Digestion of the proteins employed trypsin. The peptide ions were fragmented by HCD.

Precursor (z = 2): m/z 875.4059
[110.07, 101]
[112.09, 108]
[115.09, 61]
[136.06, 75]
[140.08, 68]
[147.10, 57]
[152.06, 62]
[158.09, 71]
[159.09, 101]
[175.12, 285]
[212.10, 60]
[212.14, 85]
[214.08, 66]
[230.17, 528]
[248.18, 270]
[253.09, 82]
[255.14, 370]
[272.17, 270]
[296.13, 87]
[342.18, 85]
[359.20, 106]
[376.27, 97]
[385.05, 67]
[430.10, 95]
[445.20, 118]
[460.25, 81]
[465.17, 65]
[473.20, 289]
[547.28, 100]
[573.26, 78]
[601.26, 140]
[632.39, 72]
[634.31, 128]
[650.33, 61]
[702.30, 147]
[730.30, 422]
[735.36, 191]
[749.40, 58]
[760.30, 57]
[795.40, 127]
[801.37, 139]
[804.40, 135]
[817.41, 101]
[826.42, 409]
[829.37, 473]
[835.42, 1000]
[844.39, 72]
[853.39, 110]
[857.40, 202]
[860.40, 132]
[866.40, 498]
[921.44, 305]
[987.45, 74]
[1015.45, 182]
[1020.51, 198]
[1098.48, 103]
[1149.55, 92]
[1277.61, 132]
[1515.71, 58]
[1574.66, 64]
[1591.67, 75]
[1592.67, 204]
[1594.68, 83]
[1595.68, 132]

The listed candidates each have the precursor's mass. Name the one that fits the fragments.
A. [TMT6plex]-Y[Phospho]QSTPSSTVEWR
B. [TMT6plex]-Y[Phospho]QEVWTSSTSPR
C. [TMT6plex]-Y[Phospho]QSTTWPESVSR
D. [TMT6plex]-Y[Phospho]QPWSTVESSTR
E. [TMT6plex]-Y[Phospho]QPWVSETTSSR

Choose B, [TMT6plex]-Y[Phospho]QEVWTSSTSPR. A count of matched b and y ions gives 5 for A, 16 for B, 5 for C, 5 for D and 5 for E.

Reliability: very high, 99%
Labelled peaks: 112.09 R-NH3 immonium; 158.09 y1-NH3; 159.09 W immonium; 175.12 y1; 230.17 cleaved tag; 255.14 y2-NH3; 272.17 y2; 342.18 y3-NH3; 359.20 y3; 445.20 a1; 460.25 y4; 473.20 b1; 547.28 y5; 573.26 a2; 601.26 b2; 634.31 y6; 702.30 a3; 730.30 b3; 735.36 y7; 801.37 a4; 826.42 p-H3PO4 2+; 829.37 b4; 866.40 p-H2O 2+; 921.44 y8; 987.45 a5; 1015.45 b5; 1020.51 y9; 1098.48 b6-H2O; 1149.55 y10; 1277.61 y11